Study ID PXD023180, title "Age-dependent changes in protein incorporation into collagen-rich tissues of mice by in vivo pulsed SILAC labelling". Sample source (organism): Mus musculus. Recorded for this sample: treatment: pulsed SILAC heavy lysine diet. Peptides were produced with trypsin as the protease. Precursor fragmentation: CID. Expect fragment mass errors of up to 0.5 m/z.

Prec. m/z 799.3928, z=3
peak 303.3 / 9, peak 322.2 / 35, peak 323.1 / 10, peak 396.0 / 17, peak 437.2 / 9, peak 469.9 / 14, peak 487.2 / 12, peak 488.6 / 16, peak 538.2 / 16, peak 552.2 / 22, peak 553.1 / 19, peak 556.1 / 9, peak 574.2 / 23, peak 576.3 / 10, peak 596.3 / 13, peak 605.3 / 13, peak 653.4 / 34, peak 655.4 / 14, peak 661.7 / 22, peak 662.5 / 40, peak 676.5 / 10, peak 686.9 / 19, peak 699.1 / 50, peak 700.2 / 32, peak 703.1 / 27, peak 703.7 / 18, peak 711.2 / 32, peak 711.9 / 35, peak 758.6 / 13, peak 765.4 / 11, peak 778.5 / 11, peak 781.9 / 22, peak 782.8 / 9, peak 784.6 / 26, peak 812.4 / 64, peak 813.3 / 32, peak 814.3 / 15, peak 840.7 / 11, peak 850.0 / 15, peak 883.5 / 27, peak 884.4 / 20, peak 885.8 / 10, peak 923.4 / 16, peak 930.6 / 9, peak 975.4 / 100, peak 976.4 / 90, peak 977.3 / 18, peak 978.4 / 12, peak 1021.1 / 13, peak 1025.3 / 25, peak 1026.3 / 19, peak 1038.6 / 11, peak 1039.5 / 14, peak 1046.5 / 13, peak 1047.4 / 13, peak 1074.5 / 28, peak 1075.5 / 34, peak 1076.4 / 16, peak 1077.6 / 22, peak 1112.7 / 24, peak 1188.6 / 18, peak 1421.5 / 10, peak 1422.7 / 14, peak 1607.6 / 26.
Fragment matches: 322.2 y2+; 437.2 y3+; 552.2 y4+; 699.1 y5+; 812.4 y6+; 975.4 y7+; 1074.5 y8+; 1025.3 b9+; 605.3 b11++; 661.7 b12++; 1421.5 b13+; 711.2 b13++; 923.4 b16++; 596.3 b11-H2O++; 883.5 a8+; 813.3 y6+ isotope; 1026.3 b9+ isotope
Interpretation: AELEHIAFNPSLVYLM[+15.9949]DDFR [0.99]
Modifications: oxidation on M16
Molecular formula: C109H162N26O33S
Mass error: +2.0 ppm
Precursor neutral mass: 2395.157 Da
Order not fixed by the main ion series: A1-N9, P10-S11, F19-R20